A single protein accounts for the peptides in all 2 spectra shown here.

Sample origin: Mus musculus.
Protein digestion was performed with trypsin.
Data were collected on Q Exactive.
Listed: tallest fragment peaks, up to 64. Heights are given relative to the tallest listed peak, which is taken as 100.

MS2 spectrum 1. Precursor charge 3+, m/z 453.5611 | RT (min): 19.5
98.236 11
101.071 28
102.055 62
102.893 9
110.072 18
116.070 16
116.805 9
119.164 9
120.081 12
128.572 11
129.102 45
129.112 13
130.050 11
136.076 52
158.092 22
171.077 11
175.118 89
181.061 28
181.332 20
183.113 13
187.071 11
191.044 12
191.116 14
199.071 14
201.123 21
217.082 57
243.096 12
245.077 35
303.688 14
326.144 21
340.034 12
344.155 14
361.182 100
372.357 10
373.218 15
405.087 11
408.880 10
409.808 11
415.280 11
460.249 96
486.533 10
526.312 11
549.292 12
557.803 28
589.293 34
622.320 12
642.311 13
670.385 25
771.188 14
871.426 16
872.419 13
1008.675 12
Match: DELRGAQEVGER (99%)
Assignments:
* 175.118 = y1
* 361.182 = y3
* 460.249 = y4
* 589.293 = y5
* 557.803 = y10++
* 622.320 = y11++
* 245.077 = b2
* 642.311 = b6
* 158.092 = y1-NH3
* 344.155 = y3-NH3
* 549.292 = y10-NH3++
* 217.082 = a2
* 187.071 = internal GE
* 101.071 = immonium Q
* 102.055 = immonium E
* 129.112 = immonium R

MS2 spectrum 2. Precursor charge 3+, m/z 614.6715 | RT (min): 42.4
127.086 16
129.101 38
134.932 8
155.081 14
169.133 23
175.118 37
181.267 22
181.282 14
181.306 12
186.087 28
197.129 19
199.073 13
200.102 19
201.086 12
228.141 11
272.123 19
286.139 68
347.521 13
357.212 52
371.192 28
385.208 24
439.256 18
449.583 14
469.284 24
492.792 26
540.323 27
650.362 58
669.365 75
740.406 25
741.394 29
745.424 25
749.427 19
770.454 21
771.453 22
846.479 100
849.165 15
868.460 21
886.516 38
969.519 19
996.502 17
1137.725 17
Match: LRAQAEAQQPVFNTLR (99%)
Assignments:
* 175.118 = y1
* 650.362 = y5
* 749.427 = y6
* 846.479 = y7
* 469.284 = b4
* 540.323 = b5
* 669.365 = b6
* 740.406 = b7
* 868.460 = b8
* 127.086 = b2-NH3++
* 272.123 = internal AEA

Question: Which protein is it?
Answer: Plectin (Plec, Q9QXS1).